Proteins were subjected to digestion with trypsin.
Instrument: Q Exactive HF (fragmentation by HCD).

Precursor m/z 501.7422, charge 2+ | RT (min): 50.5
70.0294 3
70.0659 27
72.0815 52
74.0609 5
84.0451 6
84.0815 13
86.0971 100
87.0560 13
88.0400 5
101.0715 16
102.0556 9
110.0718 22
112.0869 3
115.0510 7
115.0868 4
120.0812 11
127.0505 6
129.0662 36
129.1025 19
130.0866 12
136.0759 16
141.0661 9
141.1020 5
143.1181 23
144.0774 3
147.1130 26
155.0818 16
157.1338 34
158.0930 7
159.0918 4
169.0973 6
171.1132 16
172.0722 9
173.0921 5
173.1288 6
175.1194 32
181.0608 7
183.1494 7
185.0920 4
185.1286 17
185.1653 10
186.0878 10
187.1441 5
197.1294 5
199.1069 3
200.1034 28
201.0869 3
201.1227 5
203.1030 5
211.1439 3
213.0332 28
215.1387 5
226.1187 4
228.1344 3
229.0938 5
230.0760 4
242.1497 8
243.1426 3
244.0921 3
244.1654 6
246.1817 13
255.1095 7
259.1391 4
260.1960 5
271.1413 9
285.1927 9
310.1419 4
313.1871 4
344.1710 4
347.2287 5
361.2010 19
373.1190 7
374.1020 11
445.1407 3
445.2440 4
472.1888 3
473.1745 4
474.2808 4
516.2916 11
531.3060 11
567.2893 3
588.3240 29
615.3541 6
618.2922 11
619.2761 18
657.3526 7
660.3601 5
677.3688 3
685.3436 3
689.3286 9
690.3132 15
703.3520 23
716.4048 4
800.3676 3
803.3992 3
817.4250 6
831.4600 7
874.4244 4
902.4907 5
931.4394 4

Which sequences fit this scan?
AGGNN(+0.98)GGLWR
Confidence: 0.99
Other possibilities: n/a

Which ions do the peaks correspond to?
{"86.10": "Imm-L/I", "87.06": "Imm-N", "101.07": "a2", "112.09": "Imm-R-NH3", "129.07": "b2", "158.09": "a3", "159.09": "Imm-W", "175.12": "y1", "186.09": "b3", "228.13": "internal GGL", "229.09": "internal GGN", "230.08": "internal N(+0.98)GG", "344.17": "y2-NH3", "361.20": "y2", "474.28": "y3", "531.31": "y4", "588.32": "y5", "703.35": "y6", "800.37": "y7-NH3", "874.42": "y8", "931.44": "y9"}

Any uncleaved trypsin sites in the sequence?
None present.

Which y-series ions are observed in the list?
y1, y2, y3, y4, y5, y6, y8 and y9.

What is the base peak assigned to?
At m/z 86.0971: Imm-L/I, corresponding to the immonium ion of leucine or isoleucine.